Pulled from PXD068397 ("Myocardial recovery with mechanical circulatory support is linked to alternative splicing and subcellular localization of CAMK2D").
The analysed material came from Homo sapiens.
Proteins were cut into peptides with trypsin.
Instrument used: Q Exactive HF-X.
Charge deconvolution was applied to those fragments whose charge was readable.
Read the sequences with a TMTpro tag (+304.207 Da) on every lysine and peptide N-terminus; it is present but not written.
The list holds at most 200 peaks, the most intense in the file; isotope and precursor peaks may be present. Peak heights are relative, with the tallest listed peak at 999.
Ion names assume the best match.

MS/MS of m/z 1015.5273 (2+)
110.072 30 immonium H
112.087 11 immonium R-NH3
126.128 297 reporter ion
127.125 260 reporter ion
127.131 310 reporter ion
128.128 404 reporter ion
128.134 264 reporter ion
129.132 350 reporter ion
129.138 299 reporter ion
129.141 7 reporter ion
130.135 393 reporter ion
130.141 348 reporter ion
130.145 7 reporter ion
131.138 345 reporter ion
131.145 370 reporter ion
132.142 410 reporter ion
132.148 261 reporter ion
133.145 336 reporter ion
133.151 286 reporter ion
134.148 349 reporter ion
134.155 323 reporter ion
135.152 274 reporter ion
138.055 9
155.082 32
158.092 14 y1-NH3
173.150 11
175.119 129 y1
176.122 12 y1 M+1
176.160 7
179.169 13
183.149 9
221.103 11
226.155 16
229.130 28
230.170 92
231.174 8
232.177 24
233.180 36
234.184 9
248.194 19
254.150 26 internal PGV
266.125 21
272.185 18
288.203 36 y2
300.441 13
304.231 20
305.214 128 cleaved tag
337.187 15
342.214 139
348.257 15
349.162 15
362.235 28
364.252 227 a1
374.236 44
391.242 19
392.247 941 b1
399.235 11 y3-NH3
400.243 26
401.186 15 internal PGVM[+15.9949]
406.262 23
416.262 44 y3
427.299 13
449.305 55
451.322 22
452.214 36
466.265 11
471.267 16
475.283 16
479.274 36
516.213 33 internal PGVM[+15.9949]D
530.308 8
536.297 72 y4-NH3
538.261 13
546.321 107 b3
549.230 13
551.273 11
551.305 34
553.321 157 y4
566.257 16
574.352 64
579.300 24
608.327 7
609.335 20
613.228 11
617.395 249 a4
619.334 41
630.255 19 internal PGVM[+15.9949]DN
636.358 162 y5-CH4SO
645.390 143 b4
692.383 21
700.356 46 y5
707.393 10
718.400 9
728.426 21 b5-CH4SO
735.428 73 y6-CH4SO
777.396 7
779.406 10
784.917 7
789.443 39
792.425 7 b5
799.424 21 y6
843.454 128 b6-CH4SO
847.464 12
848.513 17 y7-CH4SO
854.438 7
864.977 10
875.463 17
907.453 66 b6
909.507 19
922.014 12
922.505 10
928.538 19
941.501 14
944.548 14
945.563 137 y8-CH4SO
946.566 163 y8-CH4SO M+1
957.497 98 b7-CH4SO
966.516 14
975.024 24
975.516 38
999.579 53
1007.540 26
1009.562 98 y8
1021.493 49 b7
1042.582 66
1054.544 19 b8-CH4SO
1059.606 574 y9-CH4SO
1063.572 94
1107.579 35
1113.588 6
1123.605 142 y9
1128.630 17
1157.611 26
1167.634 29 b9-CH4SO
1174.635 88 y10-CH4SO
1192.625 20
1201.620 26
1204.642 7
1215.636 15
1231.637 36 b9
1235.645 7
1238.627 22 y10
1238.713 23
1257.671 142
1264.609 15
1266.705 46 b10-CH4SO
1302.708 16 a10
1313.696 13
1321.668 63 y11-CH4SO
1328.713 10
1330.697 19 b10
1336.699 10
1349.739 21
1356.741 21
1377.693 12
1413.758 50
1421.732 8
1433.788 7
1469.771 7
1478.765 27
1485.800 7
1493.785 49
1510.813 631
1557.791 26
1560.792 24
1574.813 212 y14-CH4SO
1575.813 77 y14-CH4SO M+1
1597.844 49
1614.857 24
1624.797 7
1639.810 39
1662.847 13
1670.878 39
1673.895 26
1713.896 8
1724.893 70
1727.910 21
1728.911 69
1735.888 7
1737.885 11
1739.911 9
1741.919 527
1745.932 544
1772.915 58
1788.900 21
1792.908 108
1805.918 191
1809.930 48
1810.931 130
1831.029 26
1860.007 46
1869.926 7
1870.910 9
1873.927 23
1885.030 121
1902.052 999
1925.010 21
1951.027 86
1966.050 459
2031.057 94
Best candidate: SPGVM[+15.9949]DNPLVM[+15.9949]HQLR (99%)
Modifications: oxidation on M5 and oxidation on M11; Calculated monoisotopic mass: 2029.0410 Da; Precursor error: -0.4 ppm; Intensity explained: 61%; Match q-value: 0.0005; From protein: Myosin-7 (MYH7, P12883); Position in protein: 680-694; Order not shown by the fragments: P2-G3, P8-L9